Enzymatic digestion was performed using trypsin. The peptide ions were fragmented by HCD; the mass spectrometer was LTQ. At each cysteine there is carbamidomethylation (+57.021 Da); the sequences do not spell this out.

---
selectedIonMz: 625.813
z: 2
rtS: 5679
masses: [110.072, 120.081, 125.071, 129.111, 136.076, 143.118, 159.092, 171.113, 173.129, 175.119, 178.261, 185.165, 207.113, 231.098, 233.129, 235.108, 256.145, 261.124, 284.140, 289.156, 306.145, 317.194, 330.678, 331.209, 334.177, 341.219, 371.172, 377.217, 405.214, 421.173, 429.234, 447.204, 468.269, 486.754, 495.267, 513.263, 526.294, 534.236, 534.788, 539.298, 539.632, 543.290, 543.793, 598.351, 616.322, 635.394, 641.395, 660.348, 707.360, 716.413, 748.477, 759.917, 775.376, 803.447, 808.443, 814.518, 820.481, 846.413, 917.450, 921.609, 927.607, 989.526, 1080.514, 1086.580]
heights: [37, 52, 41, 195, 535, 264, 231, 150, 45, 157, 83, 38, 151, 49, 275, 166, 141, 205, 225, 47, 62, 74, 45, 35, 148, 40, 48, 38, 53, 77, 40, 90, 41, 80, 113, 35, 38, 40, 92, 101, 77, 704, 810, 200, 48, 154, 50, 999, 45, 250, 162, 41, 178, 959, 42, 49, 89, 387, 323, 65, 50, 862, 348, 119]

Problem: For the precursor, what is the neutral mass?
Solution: 1249.611 Da, calculated as (m/z − 1.00728) × 2.

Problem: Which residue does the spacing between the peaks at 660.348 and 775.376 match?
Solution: For a gap of 115.028, the match is aspartate (D), with residue mass 115.027.

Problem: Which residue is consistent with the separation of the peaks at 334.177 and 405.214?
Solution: The gap comes to 71.037. The residue that fits is alanine (A), residue mass 71.037.

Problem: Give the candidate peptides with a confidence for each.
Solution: AVYAADPWTTR, firm, 99%

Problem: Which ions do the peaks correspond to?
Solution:
| m/z | ion |
|---|---|
| 136.076 | imm Y |
| 143.118 | a2 |
| 159.092 | imm W |
| 171.113 | b2 |
| 175.119 | y1 |
| 306.145 | internal-YAA |
| 330.678 | y5++ |
| 334.177 | b3 |
| 377.217 | y3 |
| 405.214 | b4 |
| 421.173 | internal-YAAD |
| 660.348 | y5 |
| 775.376 | y6 |
| 846.413 | y7 |
| 917.450 | y8 |
| 1080.514 | y9 |

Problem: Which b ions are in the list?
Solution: b2, b3 and b4.

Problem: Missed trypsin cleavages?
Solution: No.